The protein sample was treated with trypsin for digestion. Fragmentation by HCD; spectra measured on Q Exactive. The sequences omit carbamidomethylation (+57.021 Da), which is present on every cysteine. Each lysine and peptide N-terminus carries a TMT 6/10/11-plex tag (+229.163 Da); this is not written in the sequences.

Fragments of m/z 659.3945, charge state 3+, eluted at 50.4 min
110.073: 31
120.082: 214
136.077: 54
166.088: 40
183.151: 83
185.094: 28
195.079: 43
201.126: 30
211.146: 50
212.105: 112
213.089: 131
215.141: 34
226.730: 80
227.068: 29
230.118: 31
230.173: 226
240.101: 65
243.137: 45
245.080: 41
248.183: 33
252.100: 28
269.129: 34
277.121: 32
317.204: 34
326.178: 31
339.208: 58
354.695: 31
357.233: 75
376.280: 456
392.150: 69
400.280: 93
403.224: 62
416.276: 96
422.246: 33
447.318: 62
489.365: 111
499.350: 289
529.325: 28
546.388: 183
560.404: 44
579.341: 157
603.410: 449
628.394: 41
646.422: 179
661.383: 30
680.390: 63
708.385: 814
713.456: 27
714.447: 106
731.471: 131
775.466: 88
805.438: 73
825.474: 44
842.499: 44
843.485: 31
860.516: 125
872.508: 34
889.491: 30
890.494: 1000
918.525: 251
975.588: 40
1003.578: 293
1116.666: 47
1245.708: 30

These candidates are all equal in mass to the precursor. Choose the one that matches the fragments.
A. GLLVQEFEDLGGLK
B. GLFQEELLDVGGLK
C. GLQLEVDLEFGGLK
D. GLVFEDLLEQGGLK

D
b and y ions matched to peaks: 6 for A, 5 for B, 5 for C and 14 for D.

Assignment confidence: 99%
Ions assigned: 120.082 F immonium, 215.141 int(LE-CO), 227.068 int(ED-H2O), 230.173 whole tag, 243.137 int(LE), 245.080 int(ED), 277.121 int(FE), 376.280 y1+, 392.150 int(FED), 400.280 b2+, 422.246 y6-NH3++, 489.365 y2+, 499.350 b3+, 546.388 y3+, 603.410 y4+, 646.422 b4+, 714.447 y5-NH3+, 731.471 y5+, 775.466 b5+, 842.499 y6-H2O+, 843.485 y6-NH3+, 860.516 y6+, 890.494 b6+, 975.588 a7+, 1003.578 b7+, 1116.666 b8+, 1245.708 b9+